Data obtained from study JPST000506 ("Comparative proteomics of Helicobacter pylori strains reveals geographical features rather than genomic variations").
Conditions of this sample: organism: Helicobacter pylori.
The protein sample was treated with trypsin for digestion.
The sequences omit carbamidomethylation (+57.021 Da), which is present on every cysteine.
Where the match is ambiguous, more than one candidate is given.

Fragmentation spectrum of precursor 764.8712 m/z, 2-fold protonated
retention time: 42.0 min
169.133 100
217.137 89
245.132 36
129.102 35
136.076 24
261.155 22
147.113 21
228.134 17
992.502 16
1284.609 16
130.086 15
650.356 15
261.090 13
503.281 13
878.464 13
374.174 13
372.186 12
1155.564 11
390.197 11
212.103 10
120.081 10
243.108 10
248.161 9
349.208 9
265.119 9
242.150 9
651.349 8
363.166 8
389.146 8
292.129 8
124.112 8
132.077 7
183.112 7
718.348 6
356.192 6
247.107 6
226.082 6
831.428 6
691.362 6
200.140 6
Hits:
1. LMEYNLDFLENK (confidence 99%)
Mods: none
Calculated monoisotopic mass: 1527.7279 Da
Precursor error: -0.1 ppm
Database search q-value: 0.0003
Residues whose order the peaks leave open: L1-M2, L6-D7
Peak assignments:
217.137  a2
245.132  b2
129.102  y1-H2O
136.076  immonium Y
261.155  y2
147.113  y1
228.134  NL internal
992.502  y8
1284.609  y10
130.086  y1-NH3
650.356  y5
261.090  ME internal
503.281  y4
878.464  y7
374.174  b3
372.186  y3-H2O
1155.564  y9
390.197  y3
120.081  immonium F
651.349  y5 isotope
200.140  NL-CO internal